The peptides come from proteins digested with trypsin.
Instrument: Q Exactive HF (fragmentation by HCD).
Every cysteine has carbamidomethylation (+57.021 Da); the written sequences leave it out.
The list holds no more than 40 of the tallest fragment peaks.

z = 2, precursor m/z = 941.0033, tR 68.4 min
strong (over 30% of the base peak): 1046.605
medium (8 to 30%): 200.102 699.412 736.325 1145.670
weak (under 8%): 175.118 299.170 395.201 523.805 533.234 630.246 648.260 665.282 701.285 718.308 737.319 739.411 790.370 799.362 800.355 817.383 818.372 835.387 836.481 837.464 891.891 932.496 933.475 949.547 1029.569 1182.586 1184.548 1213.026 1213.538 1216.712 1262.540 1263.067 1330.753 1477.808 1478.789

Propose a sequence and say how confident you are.
* ASGTSFNAVPLHPNTVLR [0.99]

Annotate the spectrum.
[(175.118, "y1"), (523.805, "y9 2+"), (533.234, "b6-H2O"), (648.260, "b7-NH3"), (665.282, "b7"), (699.412, "y6"), (718.308, "b8-H2O"), (736.325, "b8"), (739.411, "y13 2+"), (817.383, "b9-H2O"), (818.372, "b9-NH3"), (835.387, "b9"), (836.481, "y7"), (932.496, "p-NH3 2+"), (949.547, "y8"), (1029.569, "y9-NH3"), (1046.605, "y9"), (1145.670, "y10"), (1182.586, "b12"), (1216.712, "y11"), (1330.753, "y12"), (1477.808, "y13")]

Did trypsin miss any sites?
No missed cleavages.

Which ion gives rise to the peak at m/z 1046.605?
The peak at m/z 1046.605 is y9: the last 9 residues (PLHPNTVLR), charge 1+.